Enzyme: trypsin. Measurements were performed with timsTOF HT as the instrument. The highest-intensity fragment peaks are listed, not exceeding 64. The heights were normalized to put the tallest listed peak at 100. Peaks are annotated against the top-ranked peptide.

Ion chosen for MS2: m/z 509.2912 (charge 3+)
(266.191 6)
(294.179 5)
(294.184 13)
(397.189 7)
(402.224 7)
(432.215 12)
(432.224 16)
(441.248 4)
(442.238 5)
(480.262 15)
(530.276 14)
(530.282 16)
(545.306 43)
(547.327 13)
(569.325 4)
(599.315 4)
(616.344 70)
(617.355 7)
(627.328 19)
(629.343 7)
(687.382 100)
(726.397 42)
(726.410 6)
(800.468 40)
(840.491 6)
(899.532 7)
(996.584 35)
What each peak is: y3 +QER at 432.224; y4 +L at 545.306; y5 +A at 616.344; y6 +A at 687.382; y7 +I at 800.468; y8 +V at 899.532; y9 +P at 996.584; y10++ +P at 547.327; b4 at 530.276; b5 +P at 627.328; b6 +V at 726.397; y5-NH3 at 599.315; int PPV at 294.184; int VWPP at 480.262
Proposed peptides:
* FVWPPVIAALQER: 0.99
Intensity explained: 82%
Cleavages seen: 8 of 12
Precursor neutral mass: 1524.852 Da